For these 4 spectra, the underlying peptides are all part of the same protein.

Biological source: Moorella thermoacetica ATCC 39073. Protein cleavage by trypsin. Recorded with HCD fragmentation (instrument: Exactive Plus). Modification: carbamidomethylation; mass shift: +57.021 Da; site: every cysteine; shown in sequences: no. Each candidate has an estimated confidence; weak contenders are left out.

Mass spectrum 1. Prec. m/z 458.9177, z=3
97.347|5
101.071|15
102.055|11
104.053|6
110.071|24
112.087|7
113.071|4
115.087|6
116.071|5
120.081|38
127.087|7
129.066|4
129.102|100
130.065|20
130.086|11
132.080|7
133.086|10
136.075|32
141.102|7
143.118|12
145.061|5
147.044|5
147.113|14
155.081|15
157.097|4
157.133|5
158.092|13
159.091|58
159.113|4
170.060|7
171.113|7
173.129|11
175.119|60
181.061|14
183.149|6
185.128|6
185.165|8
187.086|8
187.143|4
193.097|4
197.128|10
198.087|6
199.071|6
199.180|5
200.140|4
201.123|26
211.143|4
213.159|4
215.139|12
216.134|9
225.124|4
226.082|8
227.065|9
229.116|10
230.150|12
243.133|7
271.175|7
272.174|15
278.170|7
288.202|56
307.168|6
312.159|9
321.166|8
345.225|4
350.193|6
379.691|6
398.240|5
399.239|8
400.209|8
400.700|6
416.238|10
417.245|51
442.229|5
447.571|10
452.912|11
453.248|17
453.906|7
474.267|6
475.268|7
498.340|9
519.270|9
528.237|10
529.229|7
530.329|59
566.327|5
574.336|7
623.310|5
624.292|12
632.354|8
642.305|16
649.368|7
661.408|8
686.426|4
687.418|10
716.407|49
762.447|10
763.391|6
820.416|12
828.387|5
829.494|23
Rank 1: QDSSKLWLELR
Confidence: high, 99%
Other contenders: n/a
Ion assignments: 101.071 = a1 | 102.055 = imm E | 112.087 = imm R-NH3 | 158.092 = y1-NH3 | 159.091 = imm W | 175.119 = y1 | 226.082 = b2-H2O | 227.065 = b2-NH3 | 271.175 = y2-NH3 | 288.202 = y2 | 321.166 = b6-H2O^2+ | 350.193 = y5-NH3^2+ | 399.239 = y3-H2O | 417.245 = y3 | 452.912 = parent-H2O^3+ | 453.248 = parent-H2O^3+ isotope | 528.237 = b5-H2O | 529.229 = b5-NH3 | 530.329 = y4 | 566.327 = y9^2+ | 642.305 = b6-NH3 | 716.407 = y5 | 828.387 = b7-NH3 | 829.494 = y6

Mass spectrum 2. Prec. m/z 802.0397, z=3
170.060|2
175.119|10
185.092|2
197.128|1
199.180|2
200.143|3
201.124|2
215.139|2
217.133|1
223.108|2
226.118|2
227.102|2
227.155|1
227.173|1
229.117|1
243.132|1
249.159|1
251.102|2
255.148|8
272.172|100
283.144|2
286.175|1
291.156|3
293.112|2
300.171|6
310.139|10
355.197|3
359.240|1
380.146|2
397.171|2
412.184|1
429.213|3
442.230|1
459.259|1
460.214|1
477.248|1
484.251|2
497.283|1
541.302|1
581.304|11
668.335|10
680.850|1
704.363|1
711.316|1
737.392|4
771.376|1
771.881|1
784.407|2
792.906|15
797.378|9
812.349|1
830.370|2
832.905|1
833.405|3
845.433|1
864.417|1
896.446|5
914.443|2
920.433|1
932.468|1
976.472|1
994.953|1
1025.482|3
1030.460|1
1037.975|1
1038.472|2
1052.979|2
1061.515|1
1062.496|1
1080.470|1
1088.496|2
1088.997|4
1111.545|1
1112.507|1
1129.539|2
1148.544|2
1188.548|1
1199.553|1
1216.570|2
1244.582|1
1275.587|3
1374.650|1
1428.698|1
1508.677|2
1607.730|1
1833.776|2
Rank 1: WLECSPEKVSYEVESPPDPR
Confidence: high, 99%
Other contenders: n/a
Ion assignments: 175.119 = y1 | 185.092 = int. SP | 201.124 = int. EV-CO | 215.139 = int. LE-CO | 223.108 = int. SY-CO | 227.102 = int. PE | 229.117 = int. EV | 243.132 = int. LE | 251.102 = int. SY | 255.148 = y2-NH3 | 272.172 = y2 | 291.156 = y5^2+ | 293.112 = int. YE | 300.171 = b2 | 310.139 = int. PPD | 355.197 = int. PEK | 380.146 = int. SYE | 397.171 = int. SPPD | 429.213 = b3 | 442.230 = int. SPEK | 484.251 = y4 | 541.302 = int. PEKVS | 581.304 = y5 | 668.335 = y6 | 704.363 = int. PEKVSY | 797.378 = y7 | 896.446 = y8 | 1025.482 = y9 | 1030.460 = b8 | 1052.979 = y18^2+ | 1112.507 = b9-NH3 | 1129.539 = b9 | 1188.548 = y10 | 1216.570 = b10 | 1275.587 = y11 | 1374.650 = y12 | 1508.677 = b12 | 1607.730 = b13

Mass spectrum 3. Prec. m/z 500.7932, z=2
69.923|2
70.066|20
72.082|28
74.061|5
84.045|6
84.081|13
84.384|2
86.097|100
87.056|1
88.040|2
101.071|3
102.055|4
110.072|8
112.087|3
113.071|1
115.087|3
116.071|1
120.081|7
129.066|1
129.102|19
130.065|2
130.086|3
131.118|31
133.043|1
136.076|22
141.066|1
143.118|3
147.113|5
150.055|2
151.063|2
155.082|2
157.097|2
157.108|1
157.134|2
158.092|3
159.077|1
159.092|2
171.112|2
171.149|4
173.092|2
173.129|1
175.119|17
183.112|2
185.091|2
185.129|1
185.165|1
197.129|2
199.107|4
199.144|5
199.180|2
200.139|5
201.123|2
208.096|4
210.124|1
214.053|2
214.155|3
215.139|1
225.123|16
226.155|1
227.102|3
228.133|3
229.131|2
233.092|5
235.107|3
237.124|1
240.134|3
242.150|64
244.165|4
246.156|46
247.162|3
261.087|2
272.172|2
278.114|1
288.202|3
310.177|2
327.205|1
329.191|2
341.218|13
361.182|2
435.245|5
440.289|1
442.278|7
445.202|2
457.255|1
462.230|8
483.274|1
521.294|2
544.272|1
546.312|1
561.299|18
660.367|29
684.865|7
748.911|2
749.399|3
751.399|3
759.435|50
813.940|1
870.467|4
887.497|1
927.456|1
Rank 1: LQVVVTDAR
Confidence: high, 99%
Other contenders: n/a
Ion assignments: 72.082 = imm V | 74.061 = imm T | 84.045 = imm Q-NH3 | 86.097 = imm L/I | 88.040 = imm D | 101.071 = imm Q | 112.087 = imm R-NH3 | 157.108 = y1-H2O | 158.092 = y1-NH3 | 171.149 = int. VV-CO | 173.129 = int. VT-CO | 175.119 = y1 | 183.112 = int. VT-H2O | 199.144 = int. VV | 200.139 = int. QV-CO | 201.123 = int. VT | 214.155 = a2 | 225.123 = b2-NH3 | 228.133 = int. QV | 229.131 = y2-NH3 | 242.150 = b2 | 246.156 = y2 | 327.205 = int. QVV | 341.218 = b3 | 361.182 = y3 | 435.245 = y8-H2O^2+ | 440.289 = b4 | 445.202 = y4-NH3 | 462.230 = y4 | 544.272 = y5-NH3 | 561.299 = y5 | 660.367 = y6 | 759.435 = y7 | 870.467 = y8-NH3 | 887.497 = y8

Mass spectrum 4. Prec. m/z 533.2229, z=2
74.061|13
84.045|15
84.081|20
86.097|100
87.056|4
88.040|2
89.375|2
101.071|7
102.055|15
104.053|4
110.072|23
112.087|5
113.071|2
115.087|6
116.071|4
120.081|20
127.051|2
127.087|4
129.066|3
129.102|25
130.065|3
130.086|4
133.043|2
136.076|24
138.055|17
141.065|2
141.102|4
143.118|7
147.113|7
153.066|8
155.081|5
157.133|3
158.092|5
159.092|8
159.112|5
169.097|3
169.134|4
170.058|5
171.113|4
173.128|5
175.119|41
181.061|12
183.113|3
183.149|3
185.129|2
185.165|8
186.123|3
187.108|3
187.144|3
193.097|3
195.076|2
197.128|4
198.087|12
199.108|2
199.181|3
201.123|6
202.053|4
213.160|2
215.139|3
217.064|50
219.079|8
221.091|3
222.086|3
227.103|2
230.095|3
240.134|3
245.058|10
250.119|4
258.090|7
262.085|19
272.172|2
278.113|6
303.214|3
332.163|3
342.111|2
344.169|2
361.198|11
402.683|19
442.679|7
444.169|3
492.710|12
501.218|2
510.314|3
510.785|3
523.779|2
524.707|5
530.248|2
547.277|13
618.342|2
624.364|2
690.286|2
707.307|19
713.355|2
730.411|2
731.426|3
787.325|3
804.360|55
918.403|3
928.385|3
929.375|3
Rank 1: M[Oxidation]NPCWWR
Confidence: high, 99%
Other contenders: n/a
Ion assignments: 87.056 = imm N | 104.053 = imm M | 112.087 = imm R-NH3 | 133.043 = imm C(cam) | 158.092 = y1-NH3 | 159.092 = imm W | 175.119 = y1 | 198.087 = b2-CH4SO | 245.058 = b2-NH3 | 262.085 = b2 | 342.111 = b3-NH3 | 344.169 = y2-NH3 | 361.198 = y2 | 402.683 = y5^2+ | 444.169 = int. PCW | 524.707 = parent-NH3^2+ | 530.248 = y3-NH3 | 547.277 = y3 | 690.286 = y4-NH3 | 707.307 = y4 | 804.360 = y5 | 918.403 = y6

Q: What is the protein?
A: DUF4380 domain-containing protein (Moth_2023, Q2RGX0).

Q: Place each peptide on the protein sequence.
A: MNPCWWR (1-7), WLECSPEKVSYEVESPPDPR (111-130), QDSSKLWLELR (143-153), LQVVVTDAR (366-374).

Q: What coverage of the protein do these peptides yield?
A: They cover 47 of 430 residues (11%).